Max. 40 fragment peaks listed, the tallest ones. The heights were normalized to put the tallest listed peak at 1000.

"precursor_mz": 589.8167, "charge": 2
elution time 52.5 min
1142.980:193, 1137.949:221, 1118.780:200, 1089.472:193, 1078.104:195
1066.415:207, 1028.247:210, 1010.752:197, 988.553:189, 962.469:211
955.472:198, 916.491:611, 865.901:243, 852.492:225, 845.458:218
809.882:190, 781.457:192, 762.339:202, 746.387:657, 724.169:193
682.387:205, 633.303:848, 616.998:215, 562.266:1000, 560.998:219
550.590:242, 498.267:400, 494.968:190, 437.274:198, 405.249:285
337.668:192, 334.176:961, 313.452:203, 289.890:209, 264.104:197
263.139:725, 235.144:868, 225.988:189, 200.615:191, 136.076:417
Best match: VYAVIAPNM[Oxidation]GK
Estimated confidence: high
Modified residues: oxidation on M9 | Molecular formula: C53H87N13O15S | Monoisotopic mass: 1177.6165 Da | Precursor error: +2.0 ppm | Intensity explained: 57% | Source protein: 4-hydroxy-tetrahydrodipicolinate reductase (CHLRE_14g627850v5, A0A2K3CYH1) | Location: 151-161 | Species: Chlamydomonas reinhardtii | Measured neutral mass: 1177.619 Da | Order taken from the database: V1-Y2, P7-K11
Peak annotations:
562.266 → y5
633.303 → y6
746.387 → y7
845.458 → y8
916.491 → y9
263.139 → b2
334.176 → b3
498.267 → y5-CH4SO
682.387 → y7-CH4SO
781.457 → y8-CH4SO
852.492 → y9-CH4SO
235.144 → a2
136.076 → immonium Y

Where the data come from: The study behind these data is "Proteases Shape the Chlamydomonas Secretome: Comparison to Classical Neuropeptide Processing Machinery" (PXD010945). Taxonomy: Chlamydomonas reinhardtii. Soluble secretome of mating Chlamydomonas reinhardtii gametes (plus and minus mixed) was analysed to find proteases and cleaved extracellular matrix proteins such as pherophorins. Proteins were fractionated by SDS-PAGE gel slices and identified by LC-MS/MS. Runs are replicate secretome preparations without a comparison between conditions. The sample: material: soluble secretome of mating gametes; extract: SDS-PAGE gel slice, tryptic digest. Peptides were generated by digestion with trypsin. The instrument used was Orbitrap Fusion.